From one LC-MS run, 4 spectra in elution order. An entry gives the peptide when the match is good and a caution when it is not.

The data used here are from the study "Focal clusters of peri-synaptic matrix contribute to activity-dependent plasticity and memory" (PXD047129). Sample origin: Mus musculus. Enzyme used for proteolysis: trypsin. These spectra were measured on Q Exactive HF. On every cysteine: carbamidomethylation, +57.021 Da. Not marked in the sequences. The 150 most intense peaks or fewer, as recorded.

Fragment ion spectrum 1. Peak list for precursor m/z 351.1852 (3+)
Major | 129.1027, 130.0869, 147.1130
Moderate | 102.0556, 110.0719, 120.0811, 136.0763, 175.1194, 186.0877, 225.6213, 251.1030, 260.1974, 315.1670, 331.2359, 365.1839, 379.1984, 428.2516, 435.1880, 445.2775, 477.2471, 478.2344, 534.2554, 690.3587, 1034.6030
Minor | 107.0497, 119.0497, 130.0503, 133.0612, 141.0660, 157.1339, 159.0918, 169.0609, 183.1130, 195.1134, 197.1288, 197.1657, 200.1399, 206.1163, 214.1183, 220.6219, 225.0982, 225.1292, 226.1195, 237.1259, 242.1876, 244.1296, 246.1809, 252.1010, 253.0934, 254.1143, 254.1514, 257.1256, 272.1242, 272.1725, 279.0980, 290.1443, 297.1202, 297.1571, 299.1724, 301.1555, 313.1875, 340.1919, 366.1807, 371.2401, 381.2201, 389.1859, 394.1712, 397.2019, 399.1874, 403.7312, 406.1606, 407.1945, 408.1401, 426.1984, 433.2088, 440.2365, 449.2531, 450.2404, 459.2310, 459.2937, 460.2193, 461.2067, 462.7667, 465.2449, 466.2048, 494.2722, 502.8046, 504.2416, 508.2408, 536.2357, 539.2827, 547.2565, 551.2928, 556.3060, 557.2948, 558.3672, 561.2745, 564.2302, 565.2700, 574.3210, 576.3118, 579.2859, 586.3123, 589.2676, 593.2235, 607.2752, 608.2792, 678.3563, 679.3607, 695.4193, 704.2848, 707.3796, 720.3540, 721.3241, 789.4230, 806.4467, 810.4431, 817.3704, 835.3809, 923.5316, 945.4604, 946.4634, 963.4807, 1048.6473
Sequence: AKDYENAIK (99%)
Modifications: none
Formula: C46H74N12O16
Monoisotopic mass: 1050.5346 Da
Share of listed intensity explained: 47%
Organism: Mus musculus
Observed mass: 1050.534 Da
Residues the ladder does not order: A1-K2
Ions assigned: 129.1027 [y1-18] | 147.1130 [y1] | 130.0869 [y1-17] | 136.0763 [imm(Y)] | 102.0556 [imm(E)] | 315.1670 [b3] | 260.1974 [y2] | 428.2516 [y4-17] | 445.2775 [y4] | 331.2359 [y3] | 478.2344 [b4] | 200.1399 [b2] | 963.4807 [y8-17] | 299.1724 [int NAI] | 607.2752 [b5] | 557.2948 [y5-17] | 536.2357 [int KDYE] | 297.1571 [b3-18] | 183.1130 [b2-17] | 556.3060 [y5-18] | 407.1945 [int KDY] | 704.2848 [b6-17] | 835.3809 [y7-17] | 574.3210 [y5] | 720.3540 [y6-17] | 408.1401 [int DYE] | 721.3241 [b6] | 461.2067 [b4-17] | 460.2193 [b4-18] | 589.2676 [b5-18] | 608.2792 [b5 M+1]
Another precursor seems to contribute: KLDHVNVVK/3 at m/z 351.21, with 242.1876 [b2] | 246.1809 [y2] | 459.2937 [y4] | 494.2722 [b4] | 695.4193 [y6] | 810.4431 [y7] | 923.5316 [y8]

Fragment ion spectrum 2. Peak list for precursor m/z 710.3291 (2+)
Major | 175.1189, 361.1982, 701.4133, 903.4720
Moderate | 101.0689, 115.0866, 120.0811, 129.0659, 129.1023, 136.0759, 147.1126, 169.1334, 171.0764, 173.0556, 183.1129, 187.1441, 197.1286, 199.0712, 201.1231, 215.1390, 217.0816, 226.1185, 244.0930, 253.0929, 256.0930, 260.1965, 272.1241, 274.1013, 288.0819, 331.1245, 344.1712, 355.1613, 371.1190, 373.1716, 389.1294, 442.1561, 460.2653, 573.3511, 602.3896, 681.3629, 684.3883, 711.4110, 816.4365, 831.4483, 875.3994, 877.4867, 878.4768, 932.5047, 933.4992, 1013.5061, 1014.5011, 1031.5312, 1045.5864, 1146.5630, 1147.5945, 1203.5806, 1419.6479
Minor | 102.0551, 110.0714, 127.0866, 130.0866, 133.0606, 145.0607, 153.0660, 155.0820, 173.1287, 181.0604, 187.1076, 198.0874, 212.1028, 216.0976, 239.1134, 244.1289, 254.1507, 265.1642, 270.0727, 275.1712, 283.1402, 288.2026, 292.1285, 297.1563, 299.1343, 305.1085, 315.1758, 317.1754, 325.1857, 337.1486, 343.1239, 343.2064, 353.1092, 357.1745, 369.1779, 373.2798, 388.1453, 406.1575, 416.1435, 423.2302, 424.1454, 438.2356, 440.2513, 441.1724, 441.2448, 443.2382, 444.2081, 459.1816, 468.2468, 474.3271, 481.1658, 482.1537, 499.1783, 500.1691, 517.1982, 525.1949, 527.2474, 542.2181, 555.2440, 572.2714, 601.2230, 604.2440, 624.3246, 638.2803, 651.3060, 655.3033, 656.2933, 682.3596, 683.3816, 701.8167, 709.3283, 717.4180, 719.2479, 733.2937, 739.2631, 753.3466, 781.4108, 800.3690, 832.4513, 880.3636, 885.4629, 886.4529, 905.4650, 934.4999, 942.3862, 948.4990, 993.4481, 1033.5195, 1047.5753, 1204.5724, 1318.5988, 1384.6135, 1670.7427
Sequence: no peptide assigned
Observed mass: 1418.644 Da
Several fragments fit a peptide of similar m/z: GDVTITNDGATILK/2 at m/z 709.38, with 147.1126 [y1] | 173.0556 [b2] | 260.1965 [y2] | 272.1241 [b3] | 373.1716 [b4] | 373.2798 [y3] | 474.3271 [y4] | 602.3896 [y6] | 717.4180 [y7] | 932.5047 [y9] | 1045.5864 [y10]

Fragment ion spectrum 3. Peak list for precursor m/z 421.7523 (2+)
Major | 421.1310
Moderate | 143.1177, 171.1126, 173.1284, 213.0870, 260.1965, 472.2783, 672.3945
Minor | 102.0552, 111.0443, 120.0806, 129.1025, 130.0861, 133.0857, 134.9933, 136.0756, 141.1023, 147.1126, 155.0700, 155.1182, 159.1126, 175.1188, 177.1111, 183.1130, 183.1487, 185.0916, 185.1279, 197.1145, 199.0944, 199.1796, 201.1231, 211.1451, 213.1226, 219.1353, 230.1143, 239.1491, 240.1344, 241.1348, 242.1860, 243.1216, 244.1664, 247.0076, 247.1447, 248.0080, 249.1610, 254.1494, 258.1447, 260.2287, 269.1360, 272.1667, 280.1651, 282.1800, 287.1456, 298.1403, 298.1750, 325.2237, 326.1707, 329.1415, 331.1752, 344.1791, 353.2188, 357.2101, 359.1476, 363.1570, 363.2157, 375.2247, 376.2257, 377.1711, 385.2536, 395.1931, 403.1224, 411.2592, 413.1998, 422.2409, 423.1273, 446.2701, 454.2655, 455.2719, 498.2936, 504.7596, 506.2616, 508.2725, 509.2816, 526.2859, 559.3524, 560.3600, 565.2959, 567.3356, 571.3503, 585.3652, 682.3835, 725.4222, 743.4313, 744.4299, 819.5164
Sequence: GLSLPDIK (99%)
Modifications: none
Formula: C38H67N9O12
Monoisotopic mass: 841.4909 Da
Share of listed intensity explained: 55%
Organism: Mus musculus
Observed mass: 841.490 Da
Residues the ladder does not order: G1-L2
Ions assigned: 143.1177 [a2] | 472.2783 [y4] | 672.3945 [y6] | 260.1965 [y2] | 213.0870 [int PD] | 171.1126 [b2] | 173.1284 [int LS-28] | 129.1025 [y1-18] | 147.1126 [y1] | 326.1707 [int LPD] | 201.1231 [int LS] | 240.1344 [b3-18] | 130.0861 [y1-17] | 298.1750 [int SLP] | 258.1447 [b3] | 375.2247 [y3] | 585.3652 [y5] | 183.1130 [int LS-18] | 454.2655 [y4-18] | 242.1860 [y2-18] | 183.1487 [int LP-28] | 185.0916 [int PD-28] | 353.2188 [b4-18] | 211.1451 [int LP] | 280.1651 [int SLP-18] | 357.2101 [y3-18] | 565.2959 [b6-18] | 411.2592 [int LSLP] | 241.1348 [b3-18 M+1] | 376.2257 [y3 M+1] | 455.2719 [y4-18 M+1]

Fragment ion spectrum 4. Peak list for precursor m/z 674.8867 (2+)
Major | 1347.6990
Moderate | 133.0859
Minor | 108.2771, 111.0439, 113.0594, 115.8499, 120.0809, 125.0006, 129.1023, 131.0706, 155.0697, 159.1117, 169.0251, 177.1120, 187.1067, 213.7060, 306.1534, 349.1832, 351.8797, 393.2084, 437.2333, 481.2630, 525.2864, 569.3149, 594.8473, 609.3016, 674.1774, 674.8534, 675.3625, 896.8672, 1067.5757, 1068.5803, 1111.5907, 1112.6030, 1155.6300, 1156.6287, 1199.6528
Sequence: no peptide assigned
Observed mass: 1347.759 Da